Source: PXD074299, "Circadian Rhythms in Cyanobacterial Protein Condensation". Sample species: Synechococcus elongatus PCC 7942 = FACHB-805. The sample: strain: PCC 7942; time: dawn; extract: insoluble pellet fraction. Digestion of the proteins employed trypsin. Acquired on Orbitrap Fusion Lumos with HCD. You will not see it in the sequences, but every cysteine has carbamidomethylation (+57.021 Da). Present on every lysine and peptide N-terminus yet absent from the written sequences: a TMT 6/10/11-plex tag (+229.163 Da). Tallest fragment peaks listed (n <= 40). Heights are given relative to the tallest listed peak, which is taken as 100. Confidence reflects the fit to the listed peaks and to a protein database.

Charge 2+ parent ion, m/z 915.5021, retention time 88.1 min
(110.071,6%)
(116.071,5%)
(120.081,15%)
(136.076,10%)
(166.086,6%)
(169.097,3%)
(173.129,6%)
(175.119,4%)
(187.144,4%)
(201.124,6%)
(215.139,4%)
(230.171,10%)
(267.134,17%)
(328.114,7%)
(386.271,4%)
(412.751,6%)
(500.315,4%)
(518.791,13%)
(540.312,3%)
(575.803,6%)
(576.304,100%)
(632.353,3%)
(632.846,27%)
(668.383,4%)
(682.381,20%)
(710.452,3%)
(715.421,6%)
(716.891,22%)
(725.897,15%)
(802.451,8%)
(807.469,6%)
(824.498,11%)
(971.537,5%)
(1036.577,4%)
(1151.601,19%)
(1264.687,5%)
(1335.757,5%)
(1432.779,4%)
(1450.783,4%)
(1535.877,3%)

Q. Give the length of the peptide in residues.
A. 14 residues.

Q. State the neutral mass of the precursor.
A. 1828.990 Da = 2 × (m/z − 1.00728).

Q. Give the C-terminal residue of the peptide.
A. Phenylalanine, i.e. F.

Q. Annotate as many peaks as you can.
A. 166.086 (y1), 267.134 (y2), 386.271 (b1), 500.315 (b2), 710.452 (b4), 824.498 (b5), 1036.577 (b7), 518.791 (b7^2), 1151.601 (b8), 576.304 (b8^2), 1264.687 (b9), 632.846 (b9^2), 682.381 (b10^2), 1450.783 (b11), 725.897 (b11^2), 807.469 (b5-NH3), 1432.779 (b11-H2O), 716.891 (b11-H2O^2), 173.129 (int SL-CO), 187.144 (int LT-CO), 201.124 (int SL), 215.139 (int LT), 328.114 (int PDD), 120.081 (imm(F)), 230.171 (tag ion)

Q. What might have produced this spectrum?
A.
1. RNPLNPDDIVSLTF | very strong, 99%

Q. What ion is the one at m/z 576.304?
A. That peak, m/z 576.304, is b8^2: the first 8 residues (RNPLNPDD), charge 2+.

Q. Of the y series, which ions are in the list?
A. y1 and y2.

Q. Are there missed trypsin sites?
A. Yes; the enzyme missed 1, after R1.

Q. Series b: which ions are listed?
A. b1, b2, b4, b5, b7, b8, b9, b10 and b11.